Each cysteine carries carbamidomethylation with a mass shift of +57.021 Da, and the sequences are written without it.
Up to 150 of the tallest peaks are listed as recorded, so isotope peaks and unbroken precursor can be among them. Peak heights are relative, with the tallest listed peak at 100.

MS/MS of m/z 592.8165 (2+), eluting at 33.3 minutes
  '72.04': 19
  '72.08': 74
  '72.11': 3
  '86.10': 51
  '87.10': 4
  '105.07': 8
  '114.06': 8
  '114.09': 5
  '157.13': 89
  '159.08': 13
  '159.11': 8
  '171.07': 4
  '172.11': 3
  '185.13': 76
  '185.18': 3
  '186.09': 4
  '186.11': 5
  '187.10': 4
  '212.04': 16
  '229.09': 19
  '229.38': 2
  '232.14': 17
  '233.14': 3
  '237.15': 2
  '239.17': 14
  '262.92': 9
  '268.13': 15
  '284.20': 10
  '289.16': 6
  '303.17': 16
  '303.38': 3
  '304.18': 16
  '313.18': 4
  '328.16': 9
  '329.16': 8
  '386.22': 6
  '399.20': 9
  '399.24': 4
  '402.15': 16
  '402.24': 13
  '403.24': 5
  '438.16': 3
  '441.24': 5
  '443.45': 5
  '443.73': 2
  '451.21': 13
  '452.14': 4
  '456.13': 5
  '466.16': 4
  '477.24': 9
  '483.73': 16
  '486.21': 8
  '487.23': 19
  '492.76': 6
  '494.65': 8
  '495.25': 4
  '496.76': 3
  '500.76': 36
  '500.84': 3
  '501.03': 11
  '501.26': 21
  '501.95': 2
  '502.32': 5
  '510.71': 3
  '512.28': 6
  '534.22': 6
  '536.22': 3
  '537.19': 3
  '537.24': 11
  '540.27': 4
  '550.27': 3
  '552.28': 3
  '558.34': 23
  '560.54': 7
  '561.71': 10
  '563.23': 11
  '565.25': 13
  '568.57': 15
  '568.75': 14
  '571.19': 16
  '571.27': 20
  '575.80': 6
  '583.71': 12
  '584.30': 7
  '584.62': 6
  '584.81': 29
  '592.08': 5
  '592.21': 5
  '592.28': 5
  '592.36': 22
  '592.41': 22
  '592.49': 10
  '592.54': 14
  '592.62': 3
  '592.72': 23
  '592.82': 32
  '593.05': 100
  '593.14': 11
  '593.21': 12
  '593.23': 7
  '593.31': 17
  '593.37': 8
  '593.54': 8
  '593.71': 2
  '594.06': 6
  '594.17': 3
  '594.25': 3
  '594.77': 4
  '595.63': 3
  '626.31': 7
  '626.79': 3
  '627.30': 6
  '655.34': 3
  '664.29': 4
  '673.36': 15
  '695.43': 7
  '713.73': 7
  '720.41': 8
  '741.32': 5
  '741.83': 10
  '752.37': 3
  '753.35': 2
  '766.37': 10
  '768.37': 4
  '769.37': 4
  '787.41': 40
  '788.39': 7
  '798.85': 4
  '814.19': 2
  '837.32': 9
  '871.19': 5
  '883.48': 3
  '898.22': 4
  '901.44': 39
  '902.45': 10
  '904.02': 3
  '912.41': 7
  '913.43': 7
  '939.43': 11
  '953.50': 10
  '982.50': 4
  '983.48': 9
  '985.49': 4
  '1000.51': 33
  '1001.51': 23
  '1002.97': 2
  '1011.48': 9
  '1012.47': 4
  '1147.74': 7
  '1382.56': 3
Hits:
1. AIVNNDGVVAGR (0.90)
Modified residues: none
Molecular formula: C49H85N17O17
Precursor error: -10.5 ppm
Matched intensity: 40%
Cleavages seen: 8 of 11
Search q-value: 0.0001
Protein: Carboxypeptidase Q (iap, I3R2R8)
Position in protein: 295-306
Annotation: 232.14 is y(2), 303.17 is y(3), 402.24 is y(4), 558.34 is y(6), 673.36 is y(7), 787.41 is y(8), 901.44 is y(9), 1000.51 is y(10), 500.76 is y(10)++, 185.13 is b(2), 284.20 is b(3), 512.28 is b(5), 627.30 is b(6), 953.50 is b(10), 655.34 is y(7)-H2O, 982.50 is y(10)-H2O, 983.48 is y(10)-NH3, 495.25 is b(5)-NH3, 766.37 is b(8)-NH3, 157.13 is a(2), 584.30 is precursor-NH3++, 592.82 is precursor++, 229.09 is int NN, 72.08 is V immonium, 86.10 is L/I immonium, 87.10 is L/I immonium isotope, 233.14 is y(2) isotope, 403.24 is y(4) isotope, 902.45 is y(9) isotope, 1001.51 is y(10) isotope

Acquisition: The sample comes from Haloferax mediterranei ATCC 33500. Enzyme: trypsin. Which fragmentation method? CID.